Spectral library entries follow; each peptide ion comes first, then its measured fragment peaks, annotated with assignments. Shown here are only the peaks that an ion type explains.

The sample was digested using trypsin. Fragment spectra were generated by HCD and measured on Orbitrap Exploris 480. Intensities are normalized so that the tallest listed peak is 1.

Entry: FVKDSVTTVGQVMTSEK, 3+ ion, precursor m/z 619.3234
101.072 <0.07>(imm(Q)) 102.056 <0.05>(imm(E)) 104.054 <0.16>(imm(M)) 120.082 <0.21>(imm(F)) 129.103 <0.38>(y1-H2O)
130.088 <0.09>(y1-NH3) 147.114 <0.14>(y1) 219.149 <0.16>(a2) 247.146 <0.06>(b2) 258.144 <0.05>(y2-H2O)
285.159 <0.08>(internal-VGQ) 363.187 <0.15>(y3) 380.211 <0.08>(b7-H2O++) 430.733 <0.10>(b8-H2O++) 464.239 <0.22>(y4)
490.263 <0.08>(b4) 531.270 <0.07>(y10-H2O++) 577.295 <0.09>(b5) 595.280 <0.49>(y5) 658.354 <0.05>(b6-H2O)
676.370 <0.17>(b6) 694.349 <0.39>(y6) 759.411 <0.10>(b7-H2O) 777.419 <0.08>(b7) 805.386 <0.09>(y7-NH3)
822.413 <0.28>(y7) 860.457 <0.30>(b8-H2O) 862.405 <0.11>(y8-NH3) 878.474 <0.25>(b8) 879.431 <1.00>(y8)
978.505 <0.25>(y9) 1079.551 <0.10>(y10)
How sure: 99%

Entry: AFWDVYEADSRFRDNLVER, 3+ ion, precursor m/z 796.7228
120.082 <0.73>(imm(F)) 136.077 <0.21>(imm(Y)) 159.093 <0.98>(imm(W)) 175.120 <0.67>(y1) 191.119 <0.79>(a2)
219.115 <0.32>(b2) 302.115 <0.21>(internal-WD) 520.224 <0.35>(b4) 591.303 <0.18>(a5) 619.294 <0.15>(b5)
630.367 <0.31>(y5) 637.341 <0.11>(y10-H2O++) 637.842 <0.26>(y10-NH3++) 646.353 <1.00>(y10++) 730.385 <0.24>(y12-H2O++)
730.871 <0.16>(y12-NH3++) 739.387 <0.29>(y12++) 773.044 <0.35>(y18+++) 773.380 <0.64>(y18+++ 13C) 782.366 <0.13>(b6)
790.737 <0.19>(p-H2O+++) 791.048 <0.47>(p-NH3+++) 876.440 <0.18>(y14-H2O++) 876.937 <0.47>(y14-NH3++) 879.912 <0.20>(b14++)
880.406 <0.34>(b14++ 13C) 883.479 <0.18>(y7-H2O) 885.447 <0.40>(y14++) 926.466 <0.44>(y15-NH3++) 934.984 <0.43>(y15++)
983.483 <0.17>(y16-H2O++) 983.978 <0.80>(y16-NH3++) 992.495 <0.37>(y16++) 992.990 <0.56>(y16++ 13C) 1077.018 <0.62>(y17-NH3++)
1085.532 <0.28>(y17++) 1086.029 <0.46>(y17++ 13C) 1107.527 <0.47>(b18++)
How sure: 99%

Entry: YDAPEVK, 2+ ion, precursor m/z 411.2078
102.056 <0.04>(imm(E)) 129.103 <0.33>(y1-H2O) 130.087 <0.06>(y1-NH3) 136.076 <1.00>(imm(Y)) 141.103 <0.02>(internal-AP-CO)
147.114 <0.11>(y1) 169.098 <0.02>(internal-AP) 199.109 <0.03>(internal-PE-CO) 227.104 <0.12>(internal-PE) 228.172 <0.02>(y2-H2O)
236.644 <0.04>(y4++) 246.183 <0.16>(y2) 251.104 <0.14>(a2) 279.100 <0.18>(b2) 284.126 <0.02>(internal-DAP)
298.142 <0.08>(internal-APE) 326.173 <0.07>(internal-PEV) 350.139 <0.02>(b3) 357.216 <0.03>(y3-H2O) 397.211 <0.02>(internal-APEV)
413.172 <0.06>(internal-DAPE) 472.280 <0.26>(y4) 525.307 <0.03>(y5-H2O) 543.317 <0.32>(y5) 640.334 <0.02>(y6-H2O)
658.343 <0.37>(y6)
How sure: 99%

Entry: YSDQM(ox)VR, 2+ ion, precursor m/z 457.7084
136.077 <1.00>(imm(Y)) 175.120 <0.06>(y1) 203.068 <0.01>(internal-SD) 223.109 <0.21>(a2) 251.104 <0.07>(b2)
274.188 <0.03>(y2) 348.125 <0.01>(b3-H2O) 357.229 <0.02>(y3-CH4SO) 421.226 <0.05>(y3) 485.286 <0.08>(y4-CH4SO)
532.261 <0.02>(y4-NH3) 549.286 <0.13>(y4) 600.314 <0.21>(y5-CH4SO) 664.312 <0.24>(y5) 687.347 <0.32>(y6-CH4SO)
733.332 <0.04>(y6-H2O) 734.325 <0.03>(y6-NH3) 751.345 <0.44>(y6)
How sure: 99%

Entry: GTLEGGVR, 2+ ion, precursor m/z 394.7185
102.056 <0.02>(imm(E)) 131.082 <0.20>(a2) 141.066 <0.05>(b2-H2O) 158.094 <0.02>(y1-NH3) 159.077 <0.15>(b2)
175.120 <0.10>(y1) 187.145 <0.08>(internal-TL-CO) 197.130 <0.01>(internal-TL-H2O) 214.118 <0.01>(internal-GGV) 215.140 <0.14>(internal-TL)
243.135 <0.10>(internal-LE) 244.167 <0.01>(a3) 254.151 <0.22>(b3-H2O) 257.163 <0.01>(y2-NH3) 272.161 <0.01>(b3)
306.679 <0.01>(y6-H2O++) 314.185 <0.01>(y3-NH3) 315.683 <0.04>(y6++) 331.211 <0.05>(y3) 371.206 <0.05>(y4-NH3)
383.196 <0.01>(b4-H2O) 385.715 <0.04>(p-H2O++) 388.232 <0.92>(y4) 499.265 <0.13>(y5-H2O) 517.276 <1.00>(y5)
630.360 <0.58>(y6)
How sure: 99%

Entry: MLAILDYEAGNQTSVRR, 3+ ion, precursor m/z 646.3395
104.054 <0.17>(imm(M)) 112.088 <0.02>(imm(R-NH3)) 136.077 <0.07>(imm(Y)) 157.135 <0.09>(internal-LA-CO) 175.120 <0.12>(y1)
185.129 <0.06>(internal-LA) 217.138 <0.87>(a2) 245.133 <0.33>(b2) 279.098 <0.02>(internal-DY) 316.171 <0.28>(b3)
401.264 <0.04>(a4) 429.253 <0.03>(b4) 459.251 <0.03>(y8++) 494.773 <0.09>(y9++) 559.296 <0.03>(y10++)
640.825 <0.37>(y11++) 698.336 <0.30>(y12++) 746.377 <0.05>(y13-NH3++) 754.882 <0.70>(y13++) 802.432 <0.05>(b7-H2O)
811.423 <0.40>(y14++) 838.431 <0.04>(y15-NH3++) 846.943 <1.00>(y15++) 900.479 <0.04>(y8-NH3) 903.487 <0.16>(y16++)
971.508 <0.05>(y9-NH3)
How sure: 99%